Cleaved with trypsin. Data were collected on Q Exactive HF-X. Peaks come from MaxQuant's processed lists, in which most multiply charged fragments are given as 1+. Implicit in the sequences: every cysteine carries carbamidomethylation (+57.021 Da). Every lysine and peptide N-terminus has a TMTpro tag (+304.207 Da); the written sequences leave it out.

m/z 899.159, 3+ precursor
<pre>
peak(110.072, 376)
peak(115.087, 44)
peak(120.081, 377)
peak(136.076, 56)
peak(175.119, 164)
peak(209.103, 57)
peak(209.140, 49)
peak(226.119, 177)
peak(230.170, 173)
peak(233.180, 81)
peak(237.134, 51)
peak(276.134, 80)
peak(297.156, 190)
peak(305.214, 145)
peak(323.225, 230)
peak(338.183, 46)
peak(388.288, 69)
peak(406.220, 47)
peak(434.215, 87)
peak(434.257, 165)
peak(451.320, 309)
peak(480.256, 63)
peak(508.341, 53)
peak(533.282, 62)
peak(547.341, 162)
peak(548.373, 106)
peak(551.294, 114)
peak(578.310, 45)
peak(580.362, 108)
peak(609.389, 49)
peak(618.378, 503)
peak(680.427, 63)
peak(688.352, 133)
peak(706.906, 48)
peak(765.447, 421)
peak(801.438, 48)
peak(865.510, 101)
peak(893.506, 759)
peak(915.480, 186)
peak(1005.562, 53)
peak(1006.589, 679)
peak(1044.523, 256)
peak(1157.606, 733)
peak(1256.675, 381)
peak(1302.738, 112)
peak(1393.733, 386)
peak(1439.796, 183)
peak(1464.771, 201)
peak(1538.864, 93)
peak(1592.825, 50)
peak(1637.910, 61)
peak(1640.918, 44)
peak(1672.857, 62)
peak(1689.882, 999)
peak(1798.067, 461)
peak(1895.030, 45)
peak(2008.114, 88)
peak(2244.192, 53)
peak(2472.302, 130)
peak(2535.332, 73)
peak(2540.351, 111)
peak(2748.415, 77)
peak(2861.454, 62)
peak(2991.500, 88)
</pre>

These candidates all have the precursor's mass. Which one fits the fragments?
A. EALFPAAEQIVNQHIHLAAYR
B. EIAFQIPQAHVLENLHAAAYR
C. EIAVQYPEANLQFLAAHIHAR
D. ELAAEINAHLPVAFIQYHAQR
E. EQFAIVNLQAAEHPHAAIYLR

B, that is, EIAFQIPQAHVLENLHAAAYR. Compare the matched b and y ions: 6 for A, 25 for B, 4 for C, 5 for D and 3 for E.

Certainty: confident
Interpreted peaks:
110.072 → immonium H
120.081 → immonium F
136.076 → immonium Y
175.119 → y1
209.103 → int AH
209.140 → int HV-CO
226.119 → int PQ
237.134 → int HV
276.134 → int FQ
297.156 → int PQA
305.214 → whole tag
338.183 → y2
434.215 → int PQAH
434.257 → b1
480.256 → y4
533.282 → int PQAHV
547.341 → b2
551.294 → y5
618.378 → b3
688.352 → y6
765.447 → b4
801.438 → y7
865.510 → a5
893.506 → b5
915.480 → y8
1006.589 → b6
1044.523 → y9
1157.606 → y10
1256.675 → y11
1302.738 → b9
1393.733 → y12
1439.796 → b10
1464.771 → y13
1538.864 → b11
1592.825 → y14
1672.857 → y15-NH3
1689.882 → y15
1895.030 → b14
2008.114 → b15
2244.192 → y20-H2O